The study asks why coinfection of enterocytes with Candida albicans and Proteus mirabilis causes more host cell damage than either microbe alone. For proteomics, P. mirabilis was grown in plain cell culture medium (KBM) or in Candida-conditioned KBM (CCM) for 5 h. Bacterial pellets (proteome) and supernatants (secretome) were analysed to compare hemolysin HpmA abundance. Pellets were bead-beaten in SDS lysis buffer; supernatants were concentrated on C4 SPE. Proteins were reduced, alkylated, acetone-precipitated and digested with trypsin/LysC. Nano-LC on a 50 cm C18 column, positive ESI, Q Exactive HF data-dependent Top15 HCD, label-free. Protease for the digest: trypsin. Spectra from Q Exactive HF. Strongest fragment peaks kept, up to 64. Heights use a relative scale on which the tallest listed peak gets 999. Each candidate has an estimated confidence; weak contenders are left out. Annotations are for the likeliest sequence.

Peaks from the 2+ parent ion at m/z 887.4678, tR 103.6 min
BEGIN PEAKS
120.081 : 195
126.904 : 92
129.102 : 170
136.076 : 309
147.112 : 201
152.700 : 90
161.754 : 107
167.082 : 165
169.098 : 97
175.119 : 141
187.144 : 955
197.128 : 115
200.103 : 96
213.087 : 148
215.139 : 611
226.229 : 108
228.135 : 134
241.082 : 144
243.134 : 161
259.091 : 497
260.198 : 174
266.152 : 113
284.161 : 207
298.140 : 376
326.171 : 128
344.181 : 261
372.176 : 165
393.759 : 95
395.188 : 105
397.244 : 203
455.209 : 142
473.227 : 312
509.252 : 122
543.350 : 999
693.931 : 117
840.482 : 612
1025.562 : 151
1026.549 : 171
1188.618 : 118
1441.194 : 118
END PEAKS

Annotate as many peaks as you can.
m/z 147.112: y1 +K
m/z 260.198: y2 +L
m/z 543.350: y5 +PSV
m/z 840.482: y8 +PAE
m/z 1025.562: y10 +GQ
m/z 1188.618: y11 +Y
m/z 215.139: b2 +TL
m/z 344.181: b3 +E
m/z 473.227: b4 +E
m/z 129.102: y1-H2O
m/z 197.128: b2-H2O
m/z 326.171: b3-H2O
m/z 455.209: b4-H2O
m/z 187.144: a2
m/z 169.098: int. PA
m/z 241.082: int. EE-H2O
m/z 243.134: int. LE
m/z 259.091: int. EE
m/z 266.152: int. PSV-H2O
m/z 284.161: int. PSV
m/z 298.140: int. PAE
m/z 372.176: int. LEE
m/z 397.244: int. PSVL
m/z 136.076: imm Y

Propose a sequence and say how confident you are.
TLEEIYGQPAEPSVLK
Posterior probability: 99%
Alternative assignments: none in contention

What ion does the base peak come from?
The ion y5 gives the peak at m/z 543.350; it corresponds to the last 5 residues (PSVLK), charge 1+.

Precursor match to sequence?
m/z (calc) = 887.4671; error = +0.8 ppm.

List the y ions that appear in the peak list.
y1, y2, y5, y8, y10 and y11.

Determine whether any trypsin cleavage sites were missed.
No missed cleavages.